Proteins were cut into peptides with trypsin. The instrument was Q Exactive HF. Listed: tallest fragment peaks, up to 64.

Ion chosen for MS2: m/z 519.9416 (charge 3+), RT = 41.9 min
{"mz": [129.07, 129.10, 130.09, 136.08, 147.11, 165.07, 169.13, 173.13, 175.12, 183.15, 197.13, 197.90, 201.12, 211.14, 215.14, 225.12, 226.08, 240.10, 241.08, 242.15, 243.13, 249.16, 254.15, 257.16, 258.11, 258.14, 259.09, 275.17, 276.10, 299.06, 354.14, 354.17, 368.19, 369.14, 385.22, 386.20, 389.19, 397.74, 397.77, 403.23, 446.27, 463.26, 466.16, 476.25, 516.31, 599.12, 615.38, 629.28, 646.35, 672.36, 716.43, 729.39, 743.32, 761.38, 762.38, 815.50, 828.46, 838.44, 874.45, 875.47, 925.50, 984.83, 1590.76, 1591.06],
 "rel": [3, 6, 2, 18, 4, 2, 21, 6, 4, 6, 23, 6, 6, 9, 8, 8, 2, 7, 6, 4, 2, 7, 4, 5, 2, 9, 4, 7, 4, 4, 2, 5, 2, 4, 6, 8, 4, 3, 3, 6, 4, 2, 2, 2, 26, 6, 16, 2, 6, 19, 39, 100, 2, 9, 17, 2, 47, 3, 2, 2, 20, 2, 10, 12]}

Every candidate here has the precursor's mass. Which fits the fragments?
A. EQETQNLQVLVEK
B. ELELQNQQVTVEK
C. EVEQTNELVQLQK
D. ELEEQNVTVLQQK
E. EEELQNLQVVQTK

Answer: D

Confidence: 99%
Assigned peaks: y6 at 716.43, y4 at 516.31, y5 at 615.38, y2-NH3 at 258.14, b2-H2O at 225.12, y3-NH3 at 386.20, a2 at 215.14, y2 at 275.17, y3 at 403.23, y3-H2O at 385.22, y1-H2O at 129.10, b3-H2O at 354.17, y2-H2O at 257.16, y1 at 147.11, y1-NH3 at 130.09, b2 at 243.13, y7 at 815.50, b6 at 743.32, b5 at 629.28
Apparently also in the isolation window: IPVGPETLGR (2+, m/z 519.80): y1 at 175.12, b2 at 211.14, y4 at 446.27, y6 at 672.36, y7 at 729.39, y8 at 828.46, y9 at 925.50